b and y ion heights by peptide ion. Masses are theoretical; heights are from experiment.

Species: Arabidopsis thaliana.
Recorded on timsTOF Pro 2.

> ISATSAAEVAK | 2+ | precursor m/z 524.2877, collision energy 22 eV
317.2183 100 y(3)
517.2980 67 y(5)
675.3672 50 y(7)
776.4149 53 y(8)
847.4520 56 y(9)
934.4840 60 y(10)

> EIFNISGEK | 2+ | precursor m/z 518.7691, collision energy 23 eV
333.1768 68 y(3)
420.2089 26 y(4)
533.2930 37 y(5)
647.3359 76 y(6)
761.3828 72 b(7)
794.4043 100 y(7)
907.4883 50 y(8)

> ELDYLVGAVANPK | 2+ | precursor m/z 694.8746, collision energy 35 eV
243.1339 88 b(2)
244.1656 84 y(2)
358.1609 59 b(3)
358.2085 76 y(3)
521.2242 80 b(4)
528.3140 63 y(5)
656.3726 100 y(7)
755.4410 73 y(8)
861.4352 52 b(8)
868.5251 88 y(9)
1031.5884 29 y(10)
1146.6154 45 y(11)